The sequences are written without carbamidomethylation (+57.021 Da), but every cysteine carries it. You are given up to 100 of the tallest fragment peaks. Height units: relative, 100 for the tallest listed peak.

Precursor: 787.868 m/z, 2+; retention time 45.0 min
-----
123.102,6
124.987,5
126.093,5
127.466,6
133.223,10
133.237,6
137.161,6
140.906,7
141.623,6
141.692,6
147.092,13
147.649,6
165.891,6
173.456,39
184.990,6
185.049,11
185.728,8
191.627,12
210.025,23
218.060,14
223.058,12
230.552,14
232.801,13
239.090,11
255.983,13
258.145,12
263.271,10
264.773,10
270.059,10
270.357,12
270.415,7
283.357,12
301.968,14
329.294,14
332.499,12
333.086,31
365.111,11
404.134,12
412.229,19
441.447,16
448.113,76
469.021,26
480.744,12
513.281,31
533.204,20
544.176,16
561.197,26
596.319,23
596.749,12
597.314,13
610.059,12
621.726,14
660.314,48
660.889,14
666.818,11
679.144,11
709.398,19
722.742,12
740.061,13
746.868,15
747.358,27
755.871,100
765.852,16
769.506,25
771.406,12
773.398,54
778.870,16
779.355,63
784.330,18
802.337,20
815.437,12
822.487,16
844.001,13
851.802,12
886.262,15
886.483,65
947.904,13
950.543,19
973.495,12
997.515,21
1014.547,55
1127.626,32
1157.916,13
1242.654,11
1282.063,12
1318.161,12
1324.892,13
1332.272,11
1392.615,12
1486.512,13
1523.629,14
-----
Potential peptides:
1. CGDDLQLIM(ox)THQK [confident]
Chemical formula: C64H107N19O23S2
Bond coverage: 9 of 12
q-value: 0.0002
From protein: Fructose-1,6-bisphosphate aldolase/phosphatase (fbp, A0A916NZ79)
Location: 50-62
Precursor neutral mass: 1573.721 Da
Order not fixed by the main ion series: C1-G2, H11-K13
Peak annotations: 755.871 -> parent-CH4SO++, 448.113 -> b4, 886.483 -> y7, 779.355 -> parent-NH3++, 1014.547 -> y8, 773.398 -> y6, 660.314 -> y5, 1127.626 -> y9, 513.281 -> y4, 333.086 -> b3, 561.197 -> b5, 596.319 -> y5-CH4SO, 997.515 -> y8-NH3, 802.337 -> b7, 533.204 -> a5, 412.229 -> y3, 950.543 -> y8-CH4SO, 709.398 -> y6-CH4SO, 784.330 -> b7-H2O, 822.487 -> y7-CH4SO, 778.870 -> parent-H2O++, 218.060 -> b2, 258.145 -> y2-NH3, 1242.654 -> y10

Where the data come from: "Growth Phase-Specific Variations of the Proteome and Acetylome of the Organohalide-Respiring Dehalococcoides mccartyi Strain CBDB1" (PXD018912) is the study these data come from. Species of origin: Dehalococcoides mccartyi CBDB1. Digestion was done with trypsin.